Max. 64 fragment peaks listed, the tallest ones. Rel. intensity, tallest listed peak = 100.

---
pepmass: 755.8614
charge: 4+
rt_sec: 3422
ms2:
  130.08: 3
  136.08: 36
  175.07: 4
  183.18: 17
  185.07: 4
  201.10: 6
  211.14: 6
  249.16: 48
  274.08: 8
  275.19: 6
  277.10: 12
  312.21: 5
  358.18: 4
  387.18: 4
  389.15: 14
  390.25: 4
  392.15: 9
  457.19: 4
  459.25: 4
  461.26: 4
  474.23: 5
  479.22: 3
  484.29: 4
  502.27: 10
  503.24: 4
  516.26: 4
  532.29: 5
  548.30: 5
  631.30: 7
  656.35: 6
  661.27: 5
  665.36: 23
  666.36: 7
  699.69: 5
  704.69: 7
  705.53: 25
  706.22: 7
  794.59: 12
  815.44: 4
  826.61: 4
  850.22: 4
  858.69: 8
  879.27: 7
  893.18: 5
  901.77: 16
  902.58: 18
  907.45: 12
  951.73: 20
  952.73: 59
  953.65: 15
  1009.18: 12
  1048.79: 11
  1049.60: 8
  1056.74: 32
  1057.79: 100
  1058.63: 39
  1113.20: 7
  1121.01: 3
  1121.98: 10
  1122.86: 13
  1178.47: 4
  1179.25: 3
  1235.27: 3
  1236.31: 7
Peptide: YIDSADLEPITSQEEPVRYHEAW[Oxidation]QK (confidence 65%) / YIDSADLEPITSQEEP[Oxidation]VRYHEAWQK (confidence 5%) / something else (confidence 30%)
Positional isomers that this scan does not fully resolve.
Precursor neutral mass: 3019.416 Da
Peak annotations, taking the likeliest candidate:
- 1057.79: y17^2
- 952.73: y15^2
- 249.16: a2
- 136.08: immonium Y
- 705.53: y17^3
- 665.36: b6
- 901.77: y14^2
- 794.59: y12^2
- 1009.18: y16^2
- 907.45: b8
- 277.10: b2
- 1048.79: y17-18^2
- 1121.98: y18^2
- 392.15: b3
- 858.69: y13^2
- 1236.31: y20^2
- 666.36: b6 isotope
- 532.29: b5-18
- 548.30: y4
- 459.25: y3-18
- 461.26: b4-18
- 130.08: y1-17
- 479.22: b4

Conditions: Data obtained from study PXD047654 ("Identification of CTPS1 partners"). The sample was taken from Homo sapiens. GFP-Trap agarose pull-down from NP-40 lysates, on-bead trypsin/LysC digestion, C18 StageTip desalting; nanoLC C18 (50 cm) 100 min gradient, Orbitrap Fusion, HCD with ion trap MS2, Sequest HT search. Sample conditions: strain: HEK293T; material: cells; extract: GFP-Trap immunoprecipitate, on-bead tryptic digest. Digestion was done with trypsin. The instrument was Orbitrap Fusion, and the fragmentation method was HCD. MS2 resolution: low (0.5 m/z tolerance).